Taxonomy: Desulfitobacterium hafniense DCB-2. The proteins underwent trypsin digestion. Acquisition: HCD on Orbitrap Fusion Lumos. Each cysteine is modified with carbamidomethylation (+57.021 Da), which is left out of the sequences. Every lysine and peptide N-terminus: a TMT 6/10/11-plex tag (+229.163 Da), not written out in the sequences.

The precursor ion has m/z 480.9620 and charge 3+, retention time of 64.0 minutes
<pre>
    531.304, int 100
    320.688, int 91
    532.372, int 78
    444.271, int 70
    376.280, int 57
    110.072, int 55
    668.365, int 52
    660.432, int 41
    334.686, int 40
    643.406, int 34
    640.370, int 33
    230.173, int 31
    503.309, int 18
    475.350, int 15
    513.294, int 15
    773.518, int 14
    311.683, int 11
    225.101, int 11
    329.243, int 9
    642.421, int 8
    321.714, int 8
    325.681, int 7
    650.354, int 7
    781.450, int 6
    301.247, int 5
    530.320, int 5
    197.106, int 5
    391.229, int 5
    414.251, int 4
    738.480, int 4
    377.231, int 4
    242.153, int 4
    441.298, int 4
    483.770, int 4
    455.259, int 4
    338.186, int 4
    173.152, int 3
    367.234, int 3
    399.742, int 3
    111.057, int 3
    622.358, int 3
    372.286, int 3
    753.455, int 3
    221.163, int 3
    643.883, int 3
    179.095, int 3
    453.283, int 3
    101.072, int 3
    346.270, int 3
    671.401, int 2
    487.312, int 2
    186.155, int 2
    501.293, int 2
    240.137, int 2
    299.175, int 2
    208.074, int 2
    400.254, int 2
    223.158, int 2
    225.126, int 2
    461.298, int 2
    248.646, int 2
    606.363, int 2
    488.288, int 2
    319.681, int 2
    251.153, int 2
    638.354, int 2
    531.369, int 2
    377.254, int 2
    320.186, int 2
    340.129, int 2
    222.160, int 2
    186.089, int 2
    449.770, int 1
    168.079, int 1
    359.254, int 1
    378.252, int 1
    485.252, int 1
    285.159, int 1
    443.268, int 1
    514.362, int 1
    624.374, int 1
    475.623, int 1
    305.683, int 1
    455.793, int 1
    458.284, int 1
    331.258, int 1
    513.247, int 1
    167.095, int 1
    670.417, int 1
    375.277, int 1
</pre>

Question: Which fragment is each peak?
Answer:
376.28 → y1 +K
475.35 → y2 +V
532.37 → y3 +G
660.43 → y4 +Q
773.52 → y5 +L
455.79 → y6++ +H
329.24 → b1 +V
444.27 → b2 +D
531.30 → b3 +S
668.37 → b4 +H
334.69 → b4++
781.45 → b5 +L
391.23 → b5++
455.26 → b6++ +Q
483.77 → b7++ +G
359.25 → y1-NH3
514.36 → y3-H2O
642.42 → y4-H2O
643.41 → y4-NH3
513.29 → b3-H2O
650.35 → b4-H2O
325.68 → b4-H2O++
301.25 → a1
503.31 → a3
640.37 → a4
753.46 → a5
186.09 → internal QG
197.11 → internal SH-CO
223.16 → internal HL-CO
225.10 → internal SH
242.15 → internal LQ
251.15 → internal HL
285.16 → internal QGV
299.18 → internal LQG
338.19 → internal SHL
340.13 → internal DSH
101.07 → Imm-Q
110.07 → Imm-H
230.17 → intact tag

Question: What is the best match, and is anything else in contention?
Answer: VDSHLQGVK
Match probability: 99%
Alternative assignments: none close

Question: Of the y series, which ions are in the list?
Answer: y1, y2, y3, y4, y5 and y6.

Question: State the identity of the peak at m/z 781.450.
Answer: Peak at m/z 781.450, assigned b5: the first 5 residues (VDSHL), charge 1+.